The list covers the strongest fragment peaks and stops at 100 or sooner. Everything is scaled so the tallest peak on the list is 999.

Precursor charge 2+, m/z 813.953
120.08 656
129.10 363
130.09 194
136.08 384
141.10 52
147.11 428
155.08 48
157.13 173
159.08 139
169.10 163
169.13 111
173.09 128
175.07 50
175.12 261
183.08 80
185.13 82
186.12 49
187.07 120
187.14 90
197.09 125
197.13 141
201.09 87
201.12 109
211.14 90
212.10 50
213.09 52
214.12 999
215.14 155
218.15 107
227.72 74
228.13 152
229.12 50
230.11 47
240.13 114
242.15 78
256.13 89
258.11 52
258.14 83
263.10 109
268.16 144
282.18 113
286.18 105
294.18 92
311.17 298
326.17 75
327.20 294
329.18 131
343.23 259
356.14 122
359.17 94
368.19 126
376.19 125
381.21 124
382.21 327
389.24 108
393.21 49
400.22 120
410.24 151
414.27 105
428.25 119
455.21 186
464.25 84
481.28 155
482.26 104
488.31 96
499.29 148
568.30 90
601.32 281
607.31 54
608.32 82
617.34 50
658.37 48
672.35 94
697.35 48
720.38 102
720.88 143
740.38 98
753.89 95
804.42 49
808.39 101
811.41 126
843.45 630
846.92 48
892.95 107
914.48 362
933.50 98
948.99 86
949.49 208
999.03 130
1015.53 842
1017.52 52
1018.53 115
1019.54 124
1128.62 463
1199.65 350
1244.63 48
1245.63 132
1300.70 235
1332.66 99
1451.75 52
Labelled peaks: {"y1-H2O": 129.10, "y1-NH3": 130.09, "y1": 147.11, "a2": 186.12, "b2-NH3": 197.09, "b2": 214.12, "y2-H2O": 258.14, "int(LTA-H2O)": 268.16, "int(LTA)": 286.18, "int(NLT-H2O)": 311.17, "b3": 327.20, "int(NLT)": 329.18, "int(PEE)": 356.14, "y3": 389.24, "int(NLTA)": 400.22, "b4-H2O": 410.24, "b4": 428.25, "int(PEEV)": 455.21, "b5-H2O": 481.28, "b5-NH3": 482.26, "y4": 488.31, "b5": 499.29, "int(PEEVL)": 568.30, "int(PEEVLE)": 697.35, "y7": 843.45, "y8": 914.48, "y9": 1015.53, "y10": 1128.62, "y11": 1199.65, "y12": 1300.70}
Peptide call: VNLTAITAPEEVLEK
Probability: 99%
Elemental formula: C72H123N17O25; Explained intensity: 48%; Bond coverage: 10 of 14; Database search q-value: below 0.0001; Protein: Ribosomal RNA small subunit methyltransferase G (rsmG, Q1CVH7); Position in protein: 43-57; Order not shown by the fragments: V1-N2, P9-E11, L13-E14

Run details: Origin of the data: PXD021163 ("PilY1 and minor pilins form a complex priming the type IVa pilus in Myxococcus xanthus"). Sampled organism(s): Myxococcus xanthus DK 1622. The sample: strain: DK1622 derivative. Protease for the digest: trypsin. MS/MS acquired on Q Exactive.